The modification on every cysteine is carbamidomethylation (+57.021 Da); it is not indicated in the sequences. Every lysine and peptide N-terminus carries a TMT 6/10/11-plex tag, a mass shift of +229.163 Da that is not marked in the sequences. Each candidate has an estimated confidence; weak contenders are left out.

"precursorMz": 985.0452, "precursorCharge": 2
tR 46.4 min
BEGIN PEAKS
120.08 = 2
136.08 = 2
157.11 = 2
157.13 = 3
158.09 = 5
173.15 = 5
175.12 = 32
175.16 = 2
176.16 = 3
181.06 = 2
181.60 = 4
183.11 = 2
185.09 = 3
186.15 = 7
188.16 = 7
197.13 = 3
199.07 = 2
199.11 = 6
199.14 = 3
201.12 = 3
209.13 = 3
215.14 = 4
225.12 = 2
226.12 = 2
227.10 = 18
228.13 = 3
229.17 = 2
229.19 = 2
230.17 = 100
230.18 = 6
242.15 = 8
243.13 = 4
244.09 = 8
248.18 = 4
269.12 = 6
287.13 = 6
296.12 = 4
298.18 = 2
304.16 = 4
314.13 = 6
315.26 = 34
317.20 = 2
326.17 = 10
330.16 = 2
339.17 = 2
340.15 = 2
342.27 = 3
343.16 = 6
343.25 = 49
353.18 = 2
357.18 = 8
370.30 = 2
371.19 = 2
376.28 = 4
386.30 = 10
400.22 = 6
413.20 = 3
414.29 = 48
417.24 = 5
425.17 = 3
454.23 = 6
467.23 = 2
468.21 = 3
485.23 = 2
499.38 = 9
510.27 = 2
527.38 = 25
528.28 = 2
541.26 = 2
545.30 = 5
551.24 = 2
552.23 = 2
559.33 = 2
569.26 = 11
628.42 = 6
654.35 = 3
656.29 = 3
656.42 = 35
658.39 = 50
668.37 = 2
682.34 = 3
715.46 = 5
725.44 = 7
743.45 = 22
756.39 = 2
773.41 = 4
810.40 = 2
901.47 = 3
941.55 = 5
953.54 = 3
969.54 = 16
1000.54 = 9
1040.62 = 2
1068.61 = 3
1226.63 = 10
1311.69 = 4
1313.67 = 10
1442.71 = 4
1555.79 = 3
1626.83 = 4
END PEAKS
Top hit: LALESPEVQDLQLER, probability 99%
Mods: only the fixed ones
Chemical formula: C83[13C]4H146N21[15N]O29
Monoisotopic mass: 1968.0731 Da
Precursor mass error: +1.4 ppm
Intensity explained: 85%
Bond coverage: 13 of 14
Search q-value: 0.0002
Protein: Vacuolar protein sorting 37C (Yeast) (Predicted) (Vps37c, M0R461)
Neutral mass: 1968.076 Da
Peaks accounted for:
  175.12 y1
  304.16 y2
  417.24 y3
  545.30 y4
  658.39 y5
  773.41 y6
  901.47 y7
  1000.54 y8
  1226.63 y10
  1313.67 y11
  1442.71 y12
  1555.79 y13
  1626.83 y14
  343.25 b1
  414.29 b2
  527.38 b3
  656.42 b4
  743.45 b5
  969.54 b7
  1068.61 b8
  1311.69 b10
  157.11 y1-H2O
  158.09 y1-NH3
  287.13 y2-NH3
  400.22 y3-NH3
  528.28 y4-NH3
  756.39 y6-NH3
  725.44 b5-H2O
  315.26 a1
  386.30 a2
  499.38 a3
  628.42 a4
  715.46 a5
  941.55 a7
  1040.62 a8
  185.09 int SP
  199.11 int PE-CO
  215.14 int LE-CO
  225.12 int LE-H2O
  227.10 int PE
  228.13 int VQ
  242.15 int LQ
  243.13 int LE
  244.09 int QD
  296.12 int ESP-H2O
  314.13 int ESP
  326.17 int PEV
  330.16 int LES
  339.17 int EVQ-H2O
  343.16 int VQD
  353.18 int QLE-H2O
  357.18 int EVQ
  371.19 int QLE
  413.20 int SPEV
  454.23 int PEVQ
  485.23 int QDLQ
  569.26 int PEVQD
  682.34 int PEVQDL
  230.17 cleaved tag

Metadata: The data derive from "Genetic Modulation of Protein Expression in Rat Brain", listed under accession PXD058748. The biological material was derived from Rattus norvegicus. The sample: material: whole brain. Enzymatic digestion was performed using trypsin. The instrument was Orbitrap Fusion, and the fragmentation method was HCD.